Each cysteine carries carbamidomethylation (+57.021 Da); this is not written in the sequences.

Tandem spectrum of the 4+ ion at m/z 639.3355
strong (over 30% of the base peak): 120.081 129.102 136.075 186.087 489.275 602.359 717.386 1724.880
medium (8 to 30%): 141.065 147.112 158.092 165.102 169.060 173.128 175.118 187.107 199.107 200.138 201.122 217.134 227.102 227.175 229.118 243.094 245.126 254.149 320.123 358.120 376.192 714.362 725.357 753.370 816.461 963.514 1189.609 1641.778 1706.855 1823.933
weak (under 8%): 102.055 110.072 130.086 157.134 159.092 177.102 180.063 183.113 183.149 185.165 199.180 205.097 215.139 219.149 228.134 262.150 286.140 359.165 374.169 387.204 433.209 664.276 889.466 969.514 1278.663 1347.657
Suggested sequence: ANIDGFLVGGASLKPEFVDIINSR plus a sodium ion in place of a proton (+21.982 Da), site not determined, probability 40%
Neutral mass: 2553.313 Da
Annotated peaks: immonium F (120.081), b2 (186.087), y6 (717.386), y16 (1724.880), y4 (489.275), y5 (602.359), b2-NH3 (169.060), y3 (376.192), SL internal (201.122), y1 (175.118), DGF internal (320.123), y8 (963.514), SL-CO internal (173.128), y7 (816.461), y2-NH3 (245.126), ID internal (229.118), a2 (158.092), NI-CO internal (200.138), II internal (227.175), GF internal (205.097), y2 (262.150), y3-NH3 (359.165), II-CO internal (199.180), SL-H2O internal (183.113), NI internal (228.134), GF-CO internal (177.102), IDGF internal (433.209), IDG internal (286.140)

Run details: Digested with trypsin. Instrument used: Q Exactive. Fragments with a clear isotope pattern were recalculated as singly charged ions.